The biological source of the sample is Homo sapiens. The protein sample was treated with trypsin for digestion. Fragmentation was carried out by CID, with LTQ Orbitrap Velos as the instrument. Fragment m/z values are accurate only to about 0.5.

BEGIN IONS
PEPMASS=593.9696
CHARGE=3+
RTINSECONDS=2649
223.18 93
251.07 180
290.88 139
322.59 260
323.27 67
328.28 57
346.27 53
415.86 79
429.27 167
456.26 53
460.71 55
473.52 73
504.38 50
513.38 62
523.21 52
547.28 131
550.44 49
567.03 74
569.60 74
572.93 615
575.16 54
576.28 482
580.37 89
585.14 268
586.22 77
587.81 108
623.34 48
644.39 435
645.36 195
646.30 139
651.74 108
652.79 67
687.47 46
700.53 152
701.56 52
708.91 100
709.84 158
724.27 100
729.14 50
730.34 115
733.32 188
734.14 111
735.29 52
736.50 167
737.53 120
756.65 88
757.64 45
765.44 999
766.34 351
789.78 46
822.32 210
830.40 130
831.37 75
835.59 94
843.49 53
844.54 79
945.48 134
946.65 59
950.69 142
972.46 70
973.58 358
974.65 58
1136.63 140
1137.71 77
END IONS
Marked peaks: 547.28 -> y4, 644.39 -> y5 +P, 830.40 -> y7 +GE, 945.48 -> y8 +D, 473.52 -> y8(2+), 651.74 -> y12(2+), 708.91 -> y13(2+) +N[Deamidated], 765.44 -> y14(2+) +L, 822.32 -> y15(2+) +L, 251.07 -> b2 +HL, 623.34 -> b6, 736.50 -> b7 +L, 835.59 -> b8 +V, 950.69 -> b9 +D, 504.38 -> b10(2+) +G, 1136.63 -> b11 +E, 346.27 -> b3-H2O, 730.34 -> b14-H2O(2+), 223.18 -> a2, 645.36 -> y5 isotope, 831.37 -> y7 isotope, 946.65 -> y8 isotope, 1137.71 -> b11 isotope
Best match: HLLN[Deamidated]GSLVDGEPPM[Oxidation]KR (likely) / HLLN[Deamidated]GSLVDGEPP[Oxidation]MKR (unlikely)
The peaks do not settle the modification site.
Precursor neutral mass: 1778.887 Da